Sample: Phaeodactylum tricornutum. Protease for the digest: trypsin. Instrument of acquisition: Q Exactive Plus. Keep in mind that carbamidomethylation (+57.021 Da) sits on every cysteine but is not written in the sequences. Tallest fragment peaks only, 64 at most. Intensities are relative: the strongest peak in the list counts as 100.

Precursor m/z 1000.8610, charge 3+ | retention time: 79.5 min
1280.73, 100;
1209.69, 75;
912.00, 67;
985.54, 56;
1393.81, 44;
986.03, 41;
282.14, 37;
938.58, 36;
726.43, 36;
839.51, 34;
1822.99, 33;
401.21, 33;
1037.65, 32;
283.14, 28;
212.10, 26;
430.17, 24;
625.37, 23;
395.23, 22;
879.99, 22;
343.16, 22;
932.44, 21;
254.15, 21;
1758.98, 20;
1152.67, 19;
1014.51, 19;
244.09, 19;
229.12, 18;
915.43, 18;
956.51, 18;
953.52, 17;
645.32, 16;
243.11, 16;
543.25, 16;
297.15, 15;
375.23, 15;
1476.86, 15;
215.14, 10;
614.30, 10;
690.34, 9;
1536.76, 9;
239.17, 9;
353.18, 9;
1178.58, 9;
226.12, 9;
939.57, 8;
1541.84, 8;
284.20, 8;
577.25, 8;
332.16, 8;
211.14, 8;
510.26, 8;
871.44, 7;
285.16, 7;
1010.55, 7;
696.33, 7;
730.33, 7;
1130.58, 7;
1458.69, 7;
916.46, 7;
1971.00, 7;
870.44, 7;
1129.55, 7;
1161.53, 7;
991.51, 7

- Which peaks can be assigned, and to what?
  375.23 → y3
625.37 → y5
726.43 → y6
839.51 → y7
938.58 → y8
1037.65 → y9
1152.67 → y10
1209.69 → y11
1280.73 → y12
1393.81 → y13
1822.99 → y17
912.00 → y17^2
985.54 → y18^2
284.20 → b3
690.34 → b6
932.44 → b9
1178.58 → b11
1476.86 → y14-CH4SO
1758.98 → y17-CH4SO
395.23 → b4-H2O
510.26 → b5-NH3
730.33 → b7-NH3
915.43 → b9-NH3
1014.51 → b10-NH3
212.10 → PN internal
215.14 → IT internal
229.12 → VE internal
243.11 → GNA internal
244.09 → EN internal
283.14 → PNA internal
285.16 → NAV internal
332.16 → AM[Oxidation]I internal
343.16 → VEN internal
430.17 → PNAM[Oxidation] internal
614.30 → PNAM[Oxidation]IA internal

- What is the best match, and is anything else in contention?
  1. IAVENYGNAVFPNAM[Oxidation]IAGDVVITHLLSR (99%)